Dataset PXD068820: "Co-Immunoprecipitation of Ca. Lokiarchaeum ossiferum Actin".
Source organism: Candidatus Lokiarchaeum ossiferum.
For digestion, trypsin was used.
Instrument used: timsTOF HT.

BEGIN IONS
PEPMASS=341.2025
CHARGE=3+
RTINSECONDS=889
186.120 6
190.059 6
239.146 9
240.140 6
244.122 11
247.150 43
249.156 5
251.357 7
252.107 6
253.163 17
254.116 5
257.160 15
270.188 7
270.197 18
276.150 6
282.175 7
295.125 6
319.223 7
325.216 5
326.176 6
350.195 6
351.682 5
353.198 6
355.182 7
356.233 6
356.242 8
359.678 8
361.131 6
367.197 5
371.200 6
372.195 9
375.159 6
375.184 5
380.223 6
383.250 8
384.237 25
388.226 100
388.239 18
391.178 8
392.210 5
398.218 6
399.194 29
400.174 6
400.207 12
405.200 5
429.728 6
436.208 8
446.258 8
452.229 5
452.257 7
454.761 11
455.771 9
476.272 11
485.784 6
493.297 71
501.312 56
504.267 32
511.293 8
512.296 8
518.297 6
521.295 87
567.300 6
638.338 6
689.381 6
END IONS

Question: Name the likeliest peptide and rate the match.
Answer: IRNHINVR
Est. probability: 0.95

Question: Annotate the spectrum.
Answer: {"252.107": "int. NH", "253.163": "b2-NH3", "257.160": "y2-NH3", "270.197": "b2", "356.242": "a3", "371.200": "y3-NH3", "384.237": "b3", "388.226": "y3", "446.258": "y7-NH3²⁺", "454.761": "y7²⁺", "493.297": "a4", "501.312": "y4", "504.267": "b4-NH3", "521.295": "b4"}